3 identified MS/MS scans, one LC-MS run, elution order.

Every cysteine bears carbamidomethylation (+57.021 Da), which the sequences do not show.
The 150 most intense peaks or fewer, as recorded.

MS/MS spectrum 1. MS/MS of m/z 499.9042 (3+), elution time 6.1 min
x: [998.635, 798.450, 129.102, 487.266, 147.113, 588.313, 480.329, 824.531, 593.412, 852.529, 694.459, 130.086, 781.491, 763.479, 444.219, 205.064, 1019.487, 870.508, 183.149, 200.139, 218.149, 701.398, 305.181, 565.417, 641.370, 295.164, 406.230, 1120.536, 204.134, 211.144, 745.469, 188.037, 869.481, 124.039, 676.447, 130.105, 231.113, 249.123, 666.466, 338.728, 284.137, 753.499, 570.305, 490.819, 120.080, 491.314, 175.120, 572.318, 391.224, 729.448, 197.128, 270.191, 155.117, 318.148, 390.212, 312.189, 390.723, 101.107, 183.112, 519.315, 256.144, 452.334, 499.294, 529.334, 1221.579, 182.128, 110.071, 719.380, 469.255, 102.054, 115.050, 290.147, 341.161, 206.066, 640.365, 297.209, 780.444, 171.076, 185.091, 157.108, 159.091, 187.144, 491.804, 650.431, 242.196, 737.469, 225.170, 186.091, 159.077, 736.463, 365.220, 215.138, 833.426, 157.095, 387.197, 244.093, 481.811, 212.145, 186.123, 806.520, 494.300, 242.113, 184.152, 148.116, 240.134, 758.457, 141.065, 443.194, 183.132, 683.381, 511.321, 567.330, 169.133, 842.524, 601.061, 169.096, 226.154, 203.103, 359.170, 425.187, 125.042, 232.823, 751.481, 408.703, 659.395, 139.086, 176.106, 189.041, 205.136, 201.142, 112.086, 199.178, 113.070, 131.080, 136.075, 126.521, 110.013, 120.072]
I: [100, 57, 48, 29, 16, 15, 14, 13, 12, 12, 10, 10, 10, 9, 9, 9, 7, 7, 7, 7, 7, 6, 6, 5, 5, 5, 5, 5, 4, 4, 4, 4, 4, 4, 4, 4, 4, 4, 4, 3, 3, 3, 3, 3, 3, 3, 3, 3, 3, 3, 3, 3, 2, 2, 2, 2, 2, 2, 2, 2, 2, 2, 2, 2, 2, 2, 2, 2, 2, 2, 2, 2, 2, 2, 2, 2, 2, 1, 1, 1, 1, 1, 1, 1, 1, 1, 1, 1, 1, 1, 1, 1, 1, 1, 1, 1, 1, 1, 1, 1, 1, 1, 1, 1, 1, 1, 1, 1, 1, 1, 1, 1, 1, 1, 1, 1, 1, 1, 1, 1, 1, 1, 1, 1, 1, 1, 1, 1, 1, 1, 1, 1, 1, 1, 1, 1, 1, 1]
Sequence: EFTTGENFKGPDR, probability 0.90
Calculated monoisotopic mass: 1496.6896 Da | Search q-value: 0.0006
Fragment ions: 175.120 [y1], 290.147 [y2], 387.197 [y3], 444.219 [y4], 572.318 [y5], 719.380 [y6], 833.426 [y7], 1019.487 [y9], 1120.536 [y10], 1221.579 [y11], 157.108 [y1-18], 408.703 [y7-17^2], 102.054 [a1], 249.123 [a2], 101.107 [immonium K], 112.086 [immonium R-17], 120.080 [immonium F]
Likely interfering peptide: RIPIITSAK (2+), giving 147.113 [y1], 218.149 [y2], 270.191 [b2], 305.181 [y3], 406.230 [y4], 480.329 [b4], 519.315 [y5], 593.412 [b5], 694.459 [b6], 729.448 [y7], 781.491 [b7], 852.529 [b8]

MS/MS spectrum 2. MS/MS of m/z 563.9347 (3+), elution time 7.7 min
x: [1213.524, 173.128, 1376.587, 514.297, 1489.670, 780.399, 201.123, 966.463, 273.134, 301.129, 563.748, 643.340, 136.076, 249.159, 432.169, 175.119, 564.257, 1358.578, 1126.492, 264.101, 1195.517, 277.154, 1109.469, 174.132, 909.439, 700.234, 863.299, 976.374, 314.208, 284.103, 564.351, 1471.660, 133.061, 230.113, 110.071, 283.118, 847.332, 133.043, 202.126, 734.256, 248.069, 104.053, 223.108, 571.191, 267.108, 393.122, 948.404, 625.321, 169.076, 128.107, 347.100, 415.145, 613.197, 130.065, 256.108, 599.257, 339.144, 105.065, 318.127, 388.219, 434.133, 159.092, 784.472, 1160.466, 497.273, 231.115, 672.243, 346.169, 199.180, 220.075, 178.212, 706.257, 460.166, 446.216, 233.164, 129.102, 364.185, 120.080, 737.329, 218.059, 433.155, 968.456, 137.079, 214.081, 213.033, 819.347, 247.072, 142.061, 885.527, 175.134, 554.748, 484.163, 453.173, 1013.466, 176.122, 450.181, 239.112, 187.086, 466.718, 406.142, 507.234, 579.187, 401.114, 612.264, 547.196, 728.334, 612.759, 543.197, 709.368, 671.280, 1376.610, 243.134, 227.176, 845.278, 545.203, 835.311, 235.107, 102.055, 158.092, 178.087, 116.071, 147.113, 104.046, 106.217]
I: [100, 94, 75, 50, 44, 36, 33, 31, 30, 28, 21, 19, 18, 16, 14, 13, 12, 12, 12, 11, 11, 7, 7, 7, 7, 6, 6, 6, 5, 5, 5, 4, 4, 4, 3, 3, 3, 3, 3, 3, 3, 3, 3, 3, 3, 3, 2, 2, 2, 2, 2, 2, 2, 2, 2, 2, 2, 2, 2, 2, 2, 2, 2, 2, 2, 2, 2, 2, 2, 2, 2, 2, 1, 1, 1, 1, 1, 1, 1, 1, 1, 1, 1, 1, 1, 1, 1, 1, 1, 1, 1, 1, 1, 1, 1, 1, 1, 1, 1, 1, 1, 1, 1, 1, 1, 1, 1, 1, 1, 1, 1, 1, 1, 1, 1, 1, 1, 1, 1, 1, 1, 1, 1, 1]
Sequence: SLLYSCGEHEPLER, probability 0.99
Calculated monoisotopic mass: 1688.7828 Da | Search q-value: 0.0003
Fragment ions: 175.119 [y1], 514.297 [y4], 643.340 [y5], 780.399 [y6], 909.439 [y7], 966.463 [y8], 1126.492 [y9], 1213.524 [y10], 1376.587 [y11], 1489.670 [y12], 201.123 [b2], 314.208 [b3], 158.092 [y1-17], 497.273 [y4-17], 446.216 [y7-18^2], 1109.469 [y9-17], 554.748 [y9-18^2], 1195.517 [y10-18], 1358.578 [y11-18], 1471.660 [y12-18], 173.128 [a2], 199.180 [internal LL-28], 218.059 [internal CG], 220.075 [internal SC-28], 227.176 [internal LL], 239.112 [internal EH-28], 243.134 [internal LE], 248.069 [internal SC], 249.159 [internal LY-28], 267.108 [internal EH], 277.154 [internal LY], 347.100 [internal CGE], 364.185 [internal LYS], 434.133 [internal SCGE], 453.173 [internal GEHE], 484.163 [internal CGEH], 102.055 [immonium E], 110.071 [immonium H], 133.043 [immonium C(cam)], 136.076 [immonium Y], 137.079 [immonium Y M+1], 174.132 [a2 M+1], 175.134 [a2 M+2], 176.122 [y1 M+1], 202.126 [b2 M+1]

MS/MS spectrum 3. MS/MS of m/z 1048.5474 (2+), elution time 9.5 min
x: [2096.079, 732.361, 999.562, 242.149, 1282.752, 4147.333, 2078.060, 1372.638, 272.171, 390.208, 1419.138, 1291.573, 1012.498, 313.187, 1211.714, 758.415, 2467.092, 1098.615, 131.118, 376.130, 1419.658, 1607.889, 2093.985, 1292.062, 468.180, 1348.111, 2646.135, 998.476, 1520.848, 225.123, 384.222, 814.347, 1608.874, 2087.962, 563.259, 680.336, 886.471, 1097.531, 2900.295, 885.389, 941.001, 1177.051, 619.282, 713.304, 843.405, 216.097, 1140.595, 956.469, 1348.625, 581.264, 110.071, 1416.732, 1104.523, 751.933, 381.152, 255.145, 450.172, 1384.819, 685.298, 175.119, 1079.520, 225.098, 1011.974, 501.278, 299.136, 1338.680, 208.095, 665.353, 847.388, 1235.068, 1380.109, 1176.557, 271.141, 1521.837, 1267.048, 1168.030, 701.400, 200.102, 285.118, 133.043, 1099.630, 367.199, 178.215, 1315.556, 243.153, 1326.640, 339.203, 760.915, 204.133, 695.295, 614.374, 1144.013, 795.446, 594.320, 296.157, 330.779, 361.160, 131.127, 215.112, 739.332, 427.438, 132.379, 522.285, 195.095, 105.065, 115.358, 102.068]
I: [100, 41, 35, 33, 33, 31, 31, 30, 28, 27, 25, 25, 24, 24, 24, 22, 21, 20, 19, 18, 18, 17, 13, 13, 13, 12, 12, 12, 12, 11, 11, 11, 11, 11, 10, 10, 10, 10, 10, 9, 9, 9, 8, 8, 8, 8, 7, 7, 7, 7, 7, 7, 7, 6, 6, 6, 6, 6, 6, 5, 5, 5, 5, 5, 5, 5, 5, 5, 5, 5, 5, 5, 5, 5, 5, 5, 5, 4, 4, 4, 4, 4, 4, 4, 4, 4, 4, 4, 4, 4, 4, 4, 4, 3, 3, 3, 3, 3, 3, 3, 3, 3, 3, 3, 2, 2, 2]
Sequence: SQCISHTALVLQGSLTQPR, probability 0.99
Calculated monoisotopic mass: 2095.0844 Da | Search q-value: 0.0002
Fragment ions: 175.119 [y1], 272.171 [y2], 501.278 [y4], 614.374 [y5], 701.400 [y6], 758.415 [y7], 886.471 [y8], 999.562 [y9], 1098.615 [y10], 1211.714 [y11], 1282.752 [y12], 1520.848 [y14], 1607.889 [y15], 941.001 [y17^2], 216.097 [b2], 376.130 [b3], 713.304 [b6], 814.347 [b7], 885.389 [b8], 998.476 [b9], 1097.531 [b10], 1338.680 [b12], 255.145 [y2-17], 751.933 [y14-18^2], 795.446 [y15-18^2], 695.295 [b6-18], 1079.520 [b10-18], 2096.079 [precursor], 110.071 [immonium H], 133.043 [immonium C(cam)]

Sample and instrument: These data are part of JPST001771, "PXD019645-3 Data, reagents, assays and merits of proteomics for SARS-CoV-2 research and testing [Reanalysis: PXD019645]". Cell lysates digested, peptides fractionated into many fractions (possibly stable isotope labelled), analysed by LC-MS/MS on an Orbitrap Fusion Lumos; reanalysed with MaxQuant. Sample conditions: material: cells. Enzyme used for proteolysis: trypsin. Mass spectrometer: Orbitrap Fusion Lumos.